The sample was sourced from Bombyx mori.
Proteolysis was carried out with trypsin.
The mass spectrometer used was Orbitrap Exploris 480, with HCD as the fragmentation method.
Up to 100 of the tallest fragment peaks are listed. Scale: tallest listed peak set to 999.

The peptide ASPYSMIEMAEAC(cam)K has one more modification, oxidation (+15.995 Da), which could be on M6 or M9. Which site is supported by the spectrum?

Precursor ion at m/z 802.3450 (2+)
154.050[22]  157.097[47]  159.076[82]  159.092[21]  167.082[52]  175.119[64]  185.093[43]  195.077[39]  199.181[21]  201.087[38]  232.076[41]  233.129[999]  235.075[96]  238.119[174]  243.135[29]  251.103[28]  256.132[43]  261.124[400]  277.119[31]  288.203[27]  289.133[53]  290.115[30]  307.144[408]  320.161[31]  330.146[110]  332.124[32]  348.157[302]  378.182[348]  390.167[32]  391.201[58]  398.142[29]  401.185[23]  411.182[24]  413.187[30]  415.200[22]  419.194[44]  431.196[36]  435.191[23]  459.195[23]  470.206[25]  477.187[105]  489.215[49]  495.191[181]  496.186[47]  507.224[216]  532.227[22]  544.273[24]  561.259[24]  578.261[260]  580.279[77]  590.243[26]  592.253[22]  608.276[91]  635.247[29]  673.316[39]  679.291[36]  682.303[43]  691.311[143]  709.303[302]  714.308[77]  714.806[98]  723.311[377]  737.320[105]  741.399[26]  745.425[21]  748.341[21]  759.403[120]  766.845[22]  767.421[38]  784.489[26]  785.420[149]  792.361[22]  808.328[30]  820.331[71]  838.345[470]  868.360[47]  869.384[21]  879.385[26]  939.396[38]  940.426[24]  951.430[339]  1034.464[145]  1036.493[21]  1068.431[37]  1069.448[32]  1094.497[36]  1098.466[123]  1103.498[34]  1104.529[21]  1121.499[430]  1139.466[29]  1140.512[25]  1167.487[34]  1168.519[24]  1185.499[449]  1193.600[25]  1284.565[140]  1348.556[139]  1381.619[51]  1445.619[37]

It is on M6, making the peptide ASPYSM(ox)IEMAEAC(cam)K. The fragment evidence, y6 at 709.303, y7 at 838.345 and y8 at 951.430, agrees with M6 but not with M9.

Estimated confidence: confident
Labelled peaks: y2 at 307.14; y3 at 378.18; y4 at 507.22; y5 at 578.26; y6 at 709.30; y7 at 838.35; y8 at 951.43; y9 at 1098.47; y10 at 1185.50; y11 at 1348.56; y12 at 1445.62; y12(2+) at 723.31; b2 at 159.08; b3 at 256.13; b4 at 419.19; y2-H2O at 289.13; y2-NH3 at 290.12; y4-H2O at 489.22; y7-H2O at 820.33; y9-CH4SO at 1034.46; y10-CH4SO at 1121.50; y10-H2O at 1167.49; y11-CH4SO at 1284.57; y12-CH4SO at 1381.62; y12-CH4SO(2+) at 691.31; y12-H2O(2+) at 714.31; b3-H2O at 238.12; b4-H2O at 401.19; b6-H2O at 635.25; b7-H2O at 748.34; a4 at 391.20; int. SP-CO at 157.10; int. SP-H2O at 167.08; int. SP at 185.09; int. AE at 201.09; int. AC(cam) at 232.08; int. PY-CO at 233.13; int. SM(ox) at 235.08; int. IE at 243.14; int. YS at 251.10; int. PY at 261.12; int. SPY-H2O at 330.15; int. SPY at 348.16; int. M(ox)IE at 390.17; int. YSM(ox) at 398.14; int. SPYS at 435.19; int. PYSM(ox) at 495.19; int. PYSM(ox)I at 608.28; int. PYSM(ox)IE at 737.32; y12-H2O(2+) iso1 at 714.81